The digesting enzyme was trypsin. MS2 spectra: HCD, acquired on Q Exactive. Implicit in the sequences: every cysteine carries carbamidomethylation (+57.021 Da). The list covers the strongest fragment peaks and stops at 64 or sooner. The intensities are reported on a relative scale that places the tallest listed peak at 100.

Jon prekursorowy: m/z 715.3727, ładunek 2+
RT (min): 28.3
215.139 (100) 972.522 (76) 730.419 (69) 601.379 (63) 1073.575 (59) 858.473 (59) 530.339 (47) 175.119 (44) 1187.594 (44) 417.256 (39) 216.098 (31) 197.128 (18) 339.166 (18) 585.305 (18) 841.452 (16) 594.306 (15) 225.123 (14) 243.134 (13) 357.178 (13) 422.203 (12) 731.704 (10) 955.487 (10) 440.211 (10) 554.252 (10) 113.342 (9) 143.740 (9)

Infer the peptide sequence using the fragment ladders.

The precursor ion at m/z 715.3727 carries charge 2+, so its neutral mass is 1428.731 Da.

y series | from C-terminus | start H2O + H+ (19.018):
y1 175.119: +156.101 = R
y? 417.256: +242.137 = possibly E + L/I, or K + N
y? 530.339: +113.083 = L/I
y? 601.379: +71.040 = A
y? 730.419: +129.040 = E
y? 858.473: +128.054 = Q
y? 972.522: +114.049 = N
y? 1073.575: +101.053 = T
From the last y ion up to MH+: 356.16 = residues left unassigned

Reading the b ions from the N-terminus, with a proton (1.007) as the start:
b2 243.134: +242.127 = possibly E + L/I, or K + N
b3 357.178: +114.044 = N

Result: [gap 242.127]NTNQEAL[gap 242.137]R, incomplete where a mass is shown. Read L as L or I.

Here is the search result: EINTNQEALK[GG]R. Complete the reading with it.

242.127: EI, 242.127 by calculation
242.137: K[GG], 242.138 by calculation
Whole peptide: calculated 1428.732 Da, measured 1428.731.

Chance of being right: 99%
Ions assigned: 175.12 is y1, 215.14 is a2, 216.10 is int NT, 225.12 is b2-H2O, 243.13 is b2, 339.17 is b3-H2O, 357.18 is b3, 417.26 is y2, 440.21 is b4-H2O, 530.34 is y3, 554.25 is b5-H2O, 585.31 is y9-H2O++, 594.31 is y9++, 601.38 is y4, 730.42 is y5, 841.45 is y6-NH3, 858.47 is y6, 955.49 is y7-NH3, 972.52 is y7, 1073.58 is y8, 1187.59 is y9